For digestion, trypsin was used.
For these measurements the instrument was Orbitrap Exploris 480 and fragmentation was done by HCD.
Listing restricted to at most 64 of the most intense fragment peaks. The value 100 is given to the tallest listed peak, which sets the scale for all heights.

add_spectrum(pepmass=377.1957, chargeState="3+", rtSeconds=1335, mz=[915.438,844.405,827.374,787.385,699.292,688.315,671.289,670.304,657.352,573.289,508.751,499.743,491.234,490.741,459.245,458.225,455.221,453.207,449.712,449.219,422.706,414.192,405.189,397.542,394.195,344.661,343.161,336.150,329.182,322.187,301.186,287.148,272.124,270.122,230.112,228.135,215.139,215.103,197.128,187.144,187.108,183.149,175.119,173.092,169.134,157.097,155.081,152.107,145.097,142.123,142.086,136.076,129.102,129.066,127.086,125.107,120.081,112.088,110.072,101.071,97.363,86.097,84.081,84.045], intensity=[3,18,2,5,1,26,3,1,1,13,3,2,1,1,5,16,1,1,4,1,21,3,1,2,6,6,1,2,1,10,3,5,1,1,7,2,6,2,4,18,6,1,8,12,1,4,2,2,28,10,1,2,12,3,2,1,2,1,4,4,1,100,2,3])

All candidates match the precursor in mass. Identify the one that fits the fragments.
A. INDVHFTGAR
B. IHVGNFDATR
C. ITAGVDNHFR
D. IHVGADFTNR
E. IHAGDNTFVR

Option C.

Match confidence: secure
Labelled peaks: 175.119 [y1], 322.187 [y2], 459.245 [y3], 573.289 [y4], 287.148 [y4(2+)], 688.315 [y5], 344.661 [y5(2+)], 787.385 [y6], 394.195 [y6(2+)], 844.405 [y7], 422.706 [y7(2+)], 915.438 [y8], 458.225 [y8(2+)], 508.751 [y9(2+)], 215.139 [b2], 670.304 [y5-H2O], 671.289 [y5-NH3], 336.150 [y5-NH3(2+)], 827.374 [y7-NH3], 414.192 [y7-NH3(2+)], 449.219 [y8-H2O(2+)], 449.712 [y8-NH3(2+)], 499.743 [y9-H2O(2+)], 197.128 [b2-H2O], 187.144 [a2], 101.071 [AG-CO internal], 129.066 [AG internal], 129.102 [GV-CO internal], 145.097 [TA-CO internal], 155.081 [TA-H2O internal], 157.097 [GV internal], 173.092 [TA internal], 187.108 [VD-CO internal], 215.103 [VD internal], 228.135 [AGV internal], 230.112 [TAG internal], 272.124 [GVD internal], 329.182 [TAGV internal], 343.161 [AGVD internal], 86.097 [imm. L/I], 110.072 [imm. H], 112.088 [imm. R-NH3], 120.081 [imm. F]